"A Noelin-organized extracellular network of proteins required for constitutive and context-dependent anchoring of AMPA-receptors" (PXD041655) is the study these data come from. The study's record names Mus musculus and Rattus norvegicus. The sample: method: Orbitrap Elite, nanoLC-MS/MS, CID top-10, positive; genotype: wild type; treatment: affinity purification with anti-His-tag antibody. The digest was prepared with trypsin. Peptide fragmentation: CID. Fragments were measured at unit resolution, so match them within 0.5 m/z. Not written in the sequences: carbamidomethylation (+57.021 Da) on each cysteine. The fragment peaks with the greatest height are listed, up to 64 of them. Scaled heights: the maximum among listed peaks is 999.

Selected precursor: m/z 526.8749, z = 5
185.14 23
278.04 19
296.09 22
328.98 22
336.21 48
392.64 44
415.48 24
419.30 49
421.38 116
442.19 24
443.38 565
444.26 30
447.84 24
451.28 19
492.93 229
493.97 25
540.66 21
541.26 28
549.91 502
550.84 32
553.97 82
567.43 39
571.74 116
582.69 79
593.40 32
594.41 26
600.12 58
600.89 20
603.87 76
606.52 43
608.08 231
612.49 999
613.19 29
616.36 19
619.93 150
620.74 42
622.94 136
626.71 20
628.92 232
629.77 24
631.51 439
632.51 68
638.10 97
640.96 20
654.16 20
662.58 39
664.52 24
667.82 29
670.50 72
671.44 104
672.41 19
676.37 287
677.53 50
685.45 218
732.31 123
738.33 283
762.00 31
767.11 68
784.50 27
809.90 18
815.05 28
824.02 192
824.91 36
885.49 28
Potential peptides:
* ALYAWNNGHQTLYNVTLFHVIR: 99%
Modified residues: none
Precursor mass error: -6.6 ppm
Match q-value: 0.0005
Residues the ladder does not order: A1-L2, Y3-A4, W5-N6, N7-T11, F18-R22
Ions assigned:
| m/z | ion |
|---|---|
| 185.14 | b2 |
| 419.30 | b4 |
| 443.38 | y7++ |
| 492.93 | y8++ or y12+++ |
| 549.91 | y9++ |
| 619.93 | b11-H2O++ |
| 628.92 | b11++ |
| 631.51 | y10++ |
| 638.10 | y16+++ |
| 671.44 | y5 |
| 672.41 | y5 13C |
| 676.37 | b12-H2O++ or y17+++ |
| 685.45 | b12++ |
| 738.33 | y12++ or y18+++ |
| 767.11 | b13++ |
| 784.50 | y6 |
| 824.02 | b14++ |
| 885.49 | y7 |